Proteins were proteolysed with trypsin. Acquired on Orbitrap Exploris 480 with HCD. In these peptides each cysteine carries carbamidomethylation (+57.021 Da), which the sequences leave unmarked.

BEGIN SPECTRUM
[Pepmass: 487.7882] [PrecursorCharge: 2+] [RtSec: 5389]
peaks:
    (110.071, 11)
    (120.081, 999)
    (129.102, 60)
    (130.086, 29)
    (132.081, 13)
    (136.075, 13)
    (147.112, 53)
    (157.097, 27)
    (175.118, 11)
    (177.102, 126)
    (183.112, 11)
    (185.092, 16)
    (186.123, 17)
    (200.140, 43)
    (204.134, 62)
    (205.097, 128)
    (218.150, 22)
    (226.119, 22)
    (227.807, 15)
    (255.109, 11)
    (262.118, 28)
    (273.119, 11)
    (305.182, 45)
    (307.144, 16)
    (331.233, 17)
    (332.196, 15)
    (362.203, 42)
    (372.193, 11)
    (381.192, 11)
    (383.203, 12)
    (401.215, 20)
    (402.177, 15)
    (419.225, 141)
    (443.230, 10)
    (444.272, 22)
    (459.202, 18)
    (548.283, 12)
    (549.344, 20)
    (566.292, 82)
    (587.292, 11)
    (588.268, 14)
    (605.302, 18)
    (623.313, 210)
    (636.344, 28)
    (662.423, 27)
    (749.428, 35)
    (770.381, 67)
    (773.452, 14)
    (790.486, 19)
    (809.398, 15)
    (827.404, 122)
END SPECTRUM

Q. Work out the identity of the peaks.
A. y1 = 147.11, y2 = 218.15, y3 = 331.23, y5 = 549.34, y6 = 662.42, y7 = 790.49, y8++ = 444.27, b2 = 185.09, y1-H2O = 129.10, y1-NH3 = 130.09, y2-H2O = 200.14, y7-NH3 = 773.45, a2 = 157.10, int PQ = 226.12, int LFA = 332.20, imm(F) = 120.08

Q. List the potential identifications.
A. SPQLFALAK (almost certain, 99%)
Probably mixed in: FGFGFGGTGK [z=2] - y2 = 204.13, b2 = 205.10, y3 = 305.18, y4 = 362.20, y5 = 419.23, y6 = 566.29, y7 = 623.31, y8 = 770.38, y9 = 827.40